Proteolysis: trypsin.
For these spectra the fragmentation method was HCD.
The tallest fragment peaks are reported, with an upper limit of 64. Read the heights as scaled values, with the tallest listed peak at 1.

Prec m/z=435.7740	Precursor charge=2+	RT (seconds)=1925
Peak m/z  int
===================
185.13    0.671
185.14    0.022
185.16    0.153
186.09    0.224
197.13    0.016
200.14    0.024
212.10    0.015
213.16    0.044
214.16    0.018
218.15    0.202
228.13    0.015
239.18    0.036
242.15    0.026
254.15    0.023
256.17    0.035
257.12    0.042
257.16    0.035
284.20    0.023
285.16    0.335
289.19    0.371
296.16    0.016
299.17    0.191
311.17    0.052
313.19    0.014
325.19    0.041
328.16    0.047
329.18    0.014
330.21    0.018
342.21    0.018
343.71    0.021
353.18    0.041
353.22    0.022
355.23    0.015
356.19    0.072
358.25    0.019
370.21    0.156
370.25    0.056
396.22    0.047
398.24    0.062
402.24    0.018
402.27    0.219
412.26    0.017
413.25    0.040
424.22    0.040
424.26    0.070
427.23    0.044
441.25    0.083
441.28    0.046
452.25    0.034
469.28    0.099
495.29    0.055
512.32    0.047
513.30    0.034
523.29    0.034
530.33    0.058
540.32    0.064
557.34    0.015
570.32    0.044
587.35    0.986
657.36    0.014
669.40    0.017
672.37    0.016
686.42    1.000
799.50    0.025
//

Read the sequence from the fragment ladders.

For the precursor at m/z 435.7740 in charge state 2+, the neutral mass is 869.533 Da.

y ions, from the C-terminus, starting at water plus a proton (19.018):
y2 218.15: +199.13 = possibly A + K (order not shown)
y3 289.19: +71.04 = A
y4 402.27: +113.08 = L/I
y5 530.33: +128.06 = Q
y6 587.35: +57.02 = G
y7 686.42: +99.07 = V
y8 799.50: +113.08 = L/I
Going from the last y ion to the whole peptide (MH+): 71.04 = A

For the b series, read from the N-terminus and start from a proton (1.007):
b2 185.13: +184.12 = possibly A + L/I (order not shown)
b3 284.20: +99.07 = V
b5 469.28: +185.08 = possibly A + N, or G + Q (order not shown)

Sequence with mass gaps: ALVGQLA{199.13}. Leu and Ile weigh the same, so both are written L.

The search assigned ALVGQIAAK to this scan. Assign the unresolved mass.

AK weighs 199.132, for the gap of 199.13.
The whole peptide comes to 869.533 Da, against 869.533 measured.

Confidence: high
Marked peaks:
185.13  b2+
185.16  LV-CO internal
186.09  GQ internal
200.14  y2-H2O+
213.16  LV internal
214.16  QI-CO internal
218.15  y2+
242.15  QI internal
256.17  IAA internal
284.20  b3+
285.16  VGQ internal
289.19  y3+
299.17  GQI internal
313.19  QIA internal
343.71  y7++
370.21  GQIA internal
398.24  LVGQ internal
402.27  y4+
441.28  a5+
452.25  b5-NH3+
469.28  b5+
513.30  y5-NH3+
530.33  y5+
570.32  y6-NH3+
587.35  y6+
669.40  y7-NH3+
686.42  y7+
799.50  y8+